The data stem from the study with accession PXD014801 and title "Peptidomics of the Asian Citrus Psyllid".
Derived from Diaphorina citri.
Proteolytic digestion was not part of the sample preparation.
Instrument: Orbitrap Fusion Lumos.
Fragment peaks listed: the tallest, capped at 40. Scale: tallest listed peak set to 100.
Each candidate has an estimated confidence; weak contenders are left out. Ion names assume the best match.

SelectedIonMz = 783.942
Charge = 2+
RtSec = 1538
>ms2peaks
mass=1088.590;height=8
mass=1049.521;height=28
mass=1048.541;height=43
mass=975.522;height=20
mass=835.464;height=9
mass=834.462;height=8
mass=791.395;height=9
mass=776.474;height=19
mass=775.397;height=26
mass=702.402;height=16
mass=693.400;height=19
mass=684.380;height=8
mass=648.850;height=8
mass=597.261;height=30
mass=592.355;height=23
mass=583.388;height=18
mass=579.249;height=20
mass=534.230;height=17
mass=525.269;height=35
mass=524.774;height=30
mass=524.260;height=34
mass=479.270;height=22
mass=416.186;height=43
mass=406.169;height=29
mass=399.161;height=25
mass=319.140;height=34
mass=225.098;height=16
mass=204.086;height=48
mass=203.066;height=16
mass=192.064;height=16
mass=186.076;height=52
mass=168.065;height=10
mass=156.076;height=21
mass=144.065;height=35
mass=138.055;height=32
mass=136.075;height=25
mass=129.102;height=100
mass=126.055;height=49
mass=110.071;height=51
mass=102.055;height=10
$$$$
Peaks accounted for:
- 319.14: y2
- 406.17: y3
- 791.40: y7
- 975.52: y9
- 1088.59: y10
- 648.85: y12++
- 684.38: y13++
- 479.27: b5
- 592.36: b6
- 776.47: b8
- 693.40: b14++
- 110.07: immonium H
- 136.08: immonium Y
Call: AKAAHLALKSAVSHY
How sure: 98%
PTMs: none | Chemical formula: C71H115N21O19 | Theoretical neutral mass: 1565.8678 Da | Share of listed intensity explained: 26% | Protein: RNA-binding protein 14-like (LOC103514029, A0A3Q0J847) | Measured neutral mass: 1565.869 Da | Residues whose order the peaks leave open: A1-K2, A4-H5, A7-L8, K9-V12